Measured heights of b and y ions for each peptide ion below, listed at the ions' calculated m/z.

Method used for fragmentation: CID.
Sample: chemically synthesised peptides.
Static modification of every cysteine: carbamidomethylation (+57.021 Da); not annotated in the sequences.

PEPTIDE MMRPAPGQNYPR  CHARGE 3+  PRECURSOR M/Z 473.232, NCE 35
136.589  1 [y2++]; 175.119  4 [y1]; 210.098  1 [b3++]; 218.121  1 [y3++]; 263.088  7 [b2]; 272.172  26 [y2]; 275.143  4 [y4++]; 294.143  4 [b5++]
339.172  11 [y5++]; 371.180  15 [b7++]; 416.209  80 [y7++]; 419.189  14 [b3]; 435.210  100 [b8++]; 435.235  100 [y3]; 492.231  22 [b9++]; 500.254  9 [y9++]
516.242  4 [b4]; 549.278  67 [y4]; 573.763  25 [b10++]; 578.305  36 [y10++]; 587.279  73 [b5]; 622.289  5 [b11++]; 643.825  49 [y11++]; 677.337  9 [y5]
684.332  1 [b6]; 734.358  13 [y6]; 741.353  11 [b7]; 831.411  5 [y7]; 869.412  6 [b8]; 983.455  1 [b9]; 999.501  1 [y9]

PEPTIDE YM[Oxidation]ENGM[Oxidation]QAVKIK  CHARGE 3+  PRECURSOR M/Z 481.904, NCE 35
147.113  7 [y1]; 244.184  2 [y4++]; 260.197  7 [y2]; 279.702  3 [y5++]; 311.106  23 [b2]; 343.732  5 [y6++]; 388.292  19 [y3]; 417.249  7 [y7++]
440.149  7 [b3]; 445.760  22 [y8++]; 487.360  19 [y4]; 502.781  21 [y9++]; 554.192  6 [b4]; 558.397  65 [y5]; 567.303  100 [y10++]; 592.757  53 [b10++]
611.213  16 [b5]; 640.820  68 [y11++]; 649.299  13 [b11++]; 686.456  22 [y6]; 758.248  9 [b6]; 833.491  2 [y7]; 886.307  4 [b7]; 890.513  1 [y8]
957.344  2 [b8]; 1056.412  4 [b9]

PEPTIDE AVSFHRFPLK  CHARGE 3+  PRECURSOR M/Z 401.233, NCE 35
147.113  1 [y1]; 171.113  4 [b2]; 179.128  1 [y3++]; 252.663  1 [y4++]; 258.145  1 [b3]; 260.197  1 [y2]; 330.713  1 [y5++]; 349.690  1 [b6++]
357.250  1 [y3]; 399.243  1 [y6++]; 405.213  1 [b4]; 471.751  1 [b8++]; 472.777  3 [y7++]; 504.318  1 [y4]; 516.293  100 [y8++]; 528.293  5 [b9++]
542.272  1 [b5]; 565.827  3 [y9++]; 660.419  1 [y5]; 698.373  1 [b6]; 797.478  1 [y6]; 845.442  1 [b7]

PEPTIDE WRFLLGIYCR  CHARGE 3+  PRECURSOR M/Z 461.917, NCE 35
168.078  1 [y2++]; 172.097  1 [b2++]; 175.119  5 [y1]; 249.610  14 [y3++]; 302.174  2 [b4++]; 306.152  11 [y4++]; 334.663  31 [y5++]; 335.150  31 [y2]
343.188  2 [b2]; 358.716  25 [b5++]; 387.227  14 [b6++]; 391.205  9 [y6++]; 443.769  100 [b7++]; 447.747  9 [y7++]; 490.256  1 [b3]; 498.213  87 [y3]
521.281  1 [y8++]; 525.300  7 [b8++]; 599.332  3 [y9++]; 603.340  8 [b4]; 605.315  3 [b9++]; 611.297  8 [y4]; 668.318  25 [y5]; 716.424  18 [b5]
773.446  16 [b6]; 781.403  2 [y6]; 886.530  5 [b7]; 894.487  1 [y7]; 1041.555  1 [y8]

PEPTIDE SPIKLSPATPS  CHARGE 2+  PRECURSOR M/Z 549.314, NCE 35
185.092  1 [b2]; 203.103  44 [y2]; 270.181  1 [b5++]; 298.176  1 [b3]; 304.150  4 [y3]; 362.224  1 [b7++]; 375.187  1 [y4]; 426.271  2 [b4]
448.266  3 [b9++]; 457.271  1 [y9++]; 472.240  16 [y5]; 496.792  5 [b10++]; 505.798  1 [y10++]; 539.355  3 [b5]; 559.272  2 [y6]; 626.387  16 [b6]
672.356  2 [y7]; 723.440  1 [b7]; 794.477  6 [b8]; 800.451  2 [y8]; 895.525  100 [b9]; 913.535  1 [y9]; 992.578  1 [b10]; 1010.588  1 [y10]

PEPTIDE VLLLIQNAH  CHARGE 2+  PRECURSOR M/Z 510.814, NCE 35
156.077  16 [y1]; 213.160  46 [b2]; 227.114  9 [y2]; 235.111  1 [y4++]; 291.653  2 [y5++]; 326.244  56 [b3]; 341.157  19 [y3]; 348.195  2 [y6++]
404.737  65 [y7++]; 439.328  66 [b4]; 461.279  13 [y8++]; 469.215  54 [y4]; 552.412  40 [b5]; 582.299  100 [y5]; 680.471  14 [b6]; 695.383  61 [y6]
794.513  3 [b7]; 808.468  85 [y7]; 865.551  22 [b8]; 921.552  2 [y8]

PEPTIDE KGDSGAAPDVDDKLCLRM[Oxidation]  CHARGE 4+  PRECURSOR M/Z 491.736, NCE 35
151.079  1 [b3++]; 166.053  1 [y1]; 186.124  1 [b2]; 218.123  1 [y3++]; 223.106  1 [b5++]; 258.624  1 [b6++]; 279.488  1 [y6+++]; 294.143  4 [b7++]
298.138  1 [y4++]; 301.151  1 [b3]; 322.154  1 [y2]; 342.669  1 [b8++]; 354.680  1 [y5++]; 356.172  1 [y8+++]; 388.183  1 [b4]; 389.195  2 [y9+++]
400.183  1 [b9++]; 418.728  1 [y6++]; 419.530  1 [b13+++]; 427.537  1 [y10+++]; 435.238  1 [y3]; 445.204  1 [b5]; 449.717  2 [b10++]; 457.225  1 [b14+++]
459.888  100 [y11+++]; 476.241  3 [y7++]; 483.567  3 [y12+++]; 507.230  1 [b11++]; 507.246  1 [y13+++]; 510.568  1 [b15+++]; 516.241  10 [b6]; 526.253  1 [y14+++]
533.755  9 [y8++]; 548.263  3 [b16+++]; 555.264  1 [y15+++]; 564.744  1 [b12++]; 583.289  6 [y9++]; 587.278  28 [b7]; 593.606  1 [y16+++]; 595.269  1 [y4]
600.297  1 [b17+++]; 628.791  1 [b13++]; 640.802  6 [y10++]; 684.331  1 [b8]; 685.333  1 [b14++]; 689.329  33 [y11++]; 708.353  1 [y5]; 724.847  1 [y12++]
760.366  1 [y13++]; 765.349  1 [b15++]; 799.358  2 [b9]; 832.393  1 [y15++]; 836.448  1 [y6]; 898.427  1 [b10]; 918.417  1 [y17++]; 951.475  1 [y7]
1066.502  1 [y8]

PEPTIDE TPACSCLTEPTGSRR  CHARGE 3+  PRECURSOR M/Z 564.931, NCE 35
166.114  1 [y2++]; 175.119  3 [y1]; 199.108  6 [b2]; 209.630  1 [y3++]; 238.140  1 [y4++]; 270.145  9 [b3]; 331.220  4 [y2]; 337.191  32 [y6++]
401.712  6 [y7++]; 418.252  3 [y3]; 430.175  9 [b4]; 452.236  11 [y8++]; 475.274  14 [y4]; 508.778  22 [y9++]; 517.208  18 [b5]; 576.321  2 [y5]
588.793  15 [y10++]; 632.309  52 [y11++]; 673.374  6 [y6]; 677.238  2 [b6]; 712.324  70 [y12++]; 747.843  100 [y13++]; 759.837  4 [b14++]; 790.322  4 [b7]
796.369  18 [y14++]; 802.417  2 [y7]; 891.370  2 [b8]; 903.464  2 [y8]; 1016.548  1 [y9]; 1020.412  4 [b9]; 1117.465  1 [b10]

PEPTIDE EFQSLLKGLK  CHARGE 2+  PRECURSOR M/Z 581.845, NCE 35
260.197  7 [y2]; 277.118  7 [b2]; 317.218  36 [y3]; 336.244  1 [y6++]; 379.760  2 [y7++]; 405.177  9 [b3]; 443.790  32 [y8++]; 445.313  33 [y4]
452.250  2 [b8++]; 492.209  3 [b4]; 508.792  5 [b9++]; 517.324  57 [y9++]; 558.397  52 [y5]; 605.293  7 [b5]; 671.481  24 [y6]; 718.377  14 [b6]
758.513  100 [y7]; 846.472  3 [b7]; 886.572  51 [y8]; 903.493  10 [b8]; 1016.578  32 [b9]; 1033.641  2 [y9]

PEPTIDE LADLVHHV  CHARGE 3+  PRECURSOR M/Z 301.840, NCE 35
118.086  3 [y1]; 128.076  1 [y2++]; 185.128  18 [b2]; 196.606  2 [y3++]; 246.140  2 [y4++]; 255.145  2 [y2]; 300.155  1 [b3]; 302.682  1 [y5++]
360.195  51 [y6++]; 392.204  12 [y3]; 393.716  11 [b7++]; 395.714  100 [y7++]; 413.239  6 [b4]; 491.272  5 [y4]; 512.308  1 [b5]; 604.357  1 [y5]